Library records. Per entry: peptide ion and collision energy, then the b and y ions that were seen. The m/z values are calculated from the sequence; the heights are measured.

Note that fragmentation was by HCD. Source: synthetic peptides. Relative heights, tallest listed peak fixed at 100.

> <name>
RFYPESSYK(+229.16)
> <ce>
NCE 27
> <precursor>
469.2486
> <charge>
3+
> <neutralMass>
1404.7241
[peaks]
[270.1732, 17%] y2^2
[282.6501, 11%] b4^2
[304.1768, 6%] b2
[313.6892, 5%] y3^2
[347.1714, 6%] b5^2
[357.2052, 3%] y4^2
[376.2757, 100%] y1
[390.6874, 2%] b6^2
[467.2401, 80%] b3
[470.2529, 37%] y6^2
[539.3391, 59%] y2
[564.2929, 1%] b4
[626.3711, 22%] y3
[693.3355, 35%] b5
[713.4031, 23%] y4
[780.3675, 10%] b6
[842.4457, 2%] y5
[867.3995, 11%] b7

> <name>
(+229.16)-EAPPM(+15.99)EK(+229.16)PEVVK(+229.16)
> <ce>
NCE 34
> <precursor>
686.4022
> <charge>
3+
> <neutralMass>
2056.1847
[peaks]
[359.2128, 73%] b1
[376.2757, 37%] y1
[400.7576, 3%] y5^2
[430.2499, 100%] b2
[475.3441, 20%] y2
[527.3027, 13%] b3
[574.4125, 20%] y3
[579.3865, 33%] y6^2
[629.3493, 30%] b7^2
[643.9078, 7%] y7^2
[703.4551, 7%] y4
[765.9519, 3%] y9^2
[800.5079, 63%] y5
[814.4783, 13%] y10^2
[849.9969, 3%] y11^2
[900.4334, 3%] b6

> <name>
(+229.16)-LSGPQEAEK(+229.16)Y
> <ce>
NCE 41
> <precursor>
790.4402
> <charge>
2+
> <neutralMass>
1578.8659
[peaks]
[343.2543, 100%] b1
[430.2863, 71%] b2
[487.3078, 58%] b3
[539.3391, 59%] y2
[547.2900, 1%] y7^2
[584.3605, 5%] b4
[668.3817, 24%] y3
[699.9033, 6%] b9^2
[712.4191, 26%] b5
[739.4188, 34%] y4
[841.4617, 40%] b6
[868.4614, 17%] y5
[912.4988, 21%] b7
[996.5200, 5%] y6
[1041.5414, 20%] b8
[1093.5728, 15%] y7
[1150.5941, 16%] y8
[1237.6262, 24%] y9

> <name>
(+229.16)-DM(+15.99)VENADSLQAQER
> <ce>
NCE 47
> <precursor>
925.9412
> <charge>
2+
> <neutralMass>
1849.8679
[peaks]
[175.1190, 61%] y1
[304.1616, 9%] y2
[345.1971, 100%] b1
[432.2201, 6%] y3
[492.2325, 8%] b2
[503.2572, 10%] y4
[591.3010, 5%] b3
[631.3158, 4%] y5
[720.3436, 3%] b4
[744.3999, 5%] y6
[831.4319, 31%] y7
[834.3865, 1%] b5
[946.4589, 2%] y8
[1017.4960, 2%] y9
[1020.4506, 1%] b7
[1131.5389, 3%] y10

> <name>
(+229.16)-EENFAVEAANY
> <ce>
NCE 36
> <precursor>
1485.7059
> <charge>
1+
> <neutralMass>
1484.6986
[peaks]
[359.2128, 24%] b1
[488.2554, 33%] b2
[602.2983, 75%] b3
[749.3668, 86%] b4
[820.4039, 100%] b5
[919.4723, 38%] b6
[1048.5149, 47%] b7
[1119.5520, 16%] b8
[1190.5891, 4%] b9

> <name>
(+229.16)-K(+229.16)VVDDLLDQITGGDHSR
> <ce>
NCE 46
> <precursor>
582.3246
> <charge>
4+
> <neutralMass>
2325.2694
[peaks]
[175.1190, 6%] y1
[200.1086, 1%] y3^2
[262.1510, 3%] y2
[286.1328, 1%] y5^2
[294.2177, 2%] b1^2
[314.6435, 2%] y6^2
[343.7519, 4%] b2^2
[365.1674, 1%] y7^2
[393.2861, 4%] b3^2
[399.2099, 18%] y3
[450.7996, 14%] b4^2
[508.3130, 100%] b5^2
[564.8551, 22%] b6^2
[571.2583, 2%] y5
[587.4281, 2%] b1
[621.3971, 4%] b7^2
[628.2798, 9%] y6
[678.9106, 13%] b8^2
[729.3275, 12%] y7
[842.4115, 2%] y8
[1015.6188, 3%] b5